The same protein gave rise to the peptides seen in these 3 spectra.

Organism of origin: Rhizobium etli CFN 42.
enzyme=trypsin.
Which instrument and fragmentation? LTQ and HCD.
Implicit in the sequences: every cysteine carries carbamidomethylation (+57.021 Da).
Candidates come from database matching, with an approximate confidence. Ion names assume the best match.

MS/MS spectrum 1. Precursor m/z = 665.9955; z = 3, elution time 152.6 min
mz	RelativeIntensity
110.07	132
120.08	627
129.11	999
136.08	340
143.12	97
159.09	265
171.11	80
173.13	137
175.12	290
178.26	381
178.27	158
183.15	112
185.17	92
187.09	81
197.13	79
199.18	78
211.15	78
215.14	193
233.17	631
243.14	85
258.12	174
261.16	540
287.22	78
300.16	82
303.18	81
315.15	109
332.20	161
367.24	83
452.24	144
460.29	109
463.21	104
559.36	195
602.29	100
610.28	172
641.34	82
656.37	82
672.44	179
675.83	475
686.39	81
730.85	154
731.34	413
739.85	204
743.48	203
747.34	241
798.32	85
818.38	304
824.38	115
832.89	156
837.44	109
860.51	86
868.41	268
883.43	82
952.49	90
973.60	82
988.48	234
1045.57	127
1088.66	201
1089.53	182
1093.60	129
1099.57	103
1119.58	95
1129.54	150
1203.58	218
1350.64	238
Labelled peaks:
175.12  y1 +R
303.18  y3 +AG
463.21  y4 +C
610.28  y5 +F
747.34  y6 +H
818.38  y7 +A
988.48  y9 +GL
1089.53  y10 +T
1203.58  y11 +N
602.29  y11^2
1350.64  y12 +F
675.83  y12^2
739.85  y13^2 +Q
832.89  y14^2 +W
868.41  y15^2 +A
261.16  b2 +LF
332.20  b3 +A
730.85  y13-18^2
731.34  y13-17^2
824.38  y14-17^2
233.17  a2
143.12  int(GL-28)
171.11  int(GL)
258.12  int(AW)
315.15  int(WQ)
110.07  immonium H
120.08  immonium F
159.09  immonium W
Putative peptide: LFAWQFNTGLAHFCAGR (0.99)

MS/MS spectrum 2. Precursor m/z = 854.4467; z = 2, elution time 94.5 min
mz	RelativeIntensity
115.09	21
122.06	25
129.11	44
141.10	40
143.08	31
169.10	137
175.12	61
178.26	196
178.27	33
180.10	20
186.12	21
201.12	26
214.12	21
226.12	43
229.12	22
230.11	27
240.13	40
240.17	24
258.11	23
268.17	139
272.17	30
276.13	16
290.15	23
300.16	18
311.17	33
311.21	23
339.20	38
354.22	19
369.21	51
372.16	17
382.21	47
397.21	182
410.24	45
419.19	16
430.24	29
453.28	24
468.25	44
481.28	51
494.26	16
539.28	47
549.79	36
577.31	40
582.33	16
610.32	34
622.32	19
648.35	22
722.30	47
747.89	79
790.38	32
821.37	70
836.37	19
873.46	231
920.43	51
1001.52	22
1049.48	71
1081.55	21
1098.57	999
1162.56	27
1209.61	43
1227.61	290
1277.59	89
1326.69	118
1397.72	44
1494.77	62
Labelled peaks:
175.12  y1 +R
272.17  y2 +P
430.24  y4 +SA
577.31  y5 +F
648.35  y6 +A
873.46  y8 +PQ
1001.52  y9 +Q
1098.57  y10 +P
549.79  y10^2
1227.61  y11 +E
1326.69  y12 +V
1397.72  y13 +A
1494.77  y14 +P
747.89  y14^2
143.08  b2 +AA
214.12  b3 +A
311.17  b4 +P
382.21  b5 +A
481.28  b6 +V
610.32  b7 +E
1081.55  y10-17
1209.61  y11-18
115.09  a2
186.12  a3
354.22  a5
453.28  a6
582.33  a7
141.10  int(AP-28)
169.10  int(AP)
201.12  int(VE-28)
226.12  int(PQ)
229.12  int(VE)
240.13  int(AAP)
268.17  int(PAV)
300.16  int(AVE)
339.20  int(APAV)
397.21  int(PAVE)
494.26  int(PAVEP)
622.32  int(PAVEPQ)
Putative peptide: AAAPAVEPQPQAFSAPR (0.99)

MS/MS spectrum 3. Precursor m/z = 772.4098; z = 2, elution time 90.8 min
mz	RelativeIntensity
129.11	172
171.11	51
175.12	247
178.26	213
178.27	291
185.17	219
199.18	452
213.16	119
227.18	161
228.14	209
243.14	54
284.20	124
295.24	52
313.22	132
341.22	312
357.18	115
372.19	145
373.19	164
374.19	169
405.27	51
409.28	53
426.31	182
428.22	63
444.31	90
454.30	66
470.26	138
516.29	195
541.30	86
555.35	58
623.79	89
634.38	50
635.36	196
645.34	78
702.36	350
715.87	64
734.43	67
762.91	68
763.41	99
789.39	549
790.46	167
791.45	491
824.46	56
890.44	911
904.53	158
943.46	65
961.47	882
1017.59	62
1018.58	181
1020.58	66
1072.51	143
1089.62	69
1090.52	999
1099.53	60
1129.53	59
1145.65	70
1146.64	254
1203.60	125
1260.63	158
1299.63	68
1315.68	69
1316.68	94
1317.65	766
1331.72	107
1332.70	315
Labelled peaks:
175.12  y1 +R
516.29  y5
645.34  y6 +E
702.36  y7 +G
789.39  y8 +S
890.44  y9 +T
961.47  y10 +A
1090.52  y11 +E
1203.60  y12 +L
1260.63  y13 +G
1317.65  y14 +G
715.87  y15^2 +L
227.18  b2 +LL
284.20  b3 +G
341.22  b4 +G
454.30  b5 +L
943.46  y10-18
1072.51  y11-18
1299.63  y14-18
824.46  b9-18
199.18  a2
313.22  a4
426.31  a5
763.41  p-18^2
171.11  int(LG)
228.14  int(QV)
243.14  int(LE)
357.18  int(GGLE)
Putative peptide: LLGGLEATSGEGGQVR (0.99)

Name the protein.
Regulator protein (RHE_CH01221, Q2KAW0).

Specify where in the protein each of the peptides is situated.
LLGGLEATSGEGGQVR (5-20), AAAPAVEPQPQAFSAPR (250-266), LFAWQFNTGLAHFCAGR (569-585).

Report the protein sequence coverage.
7% of the sequence (50 out of 669 residues).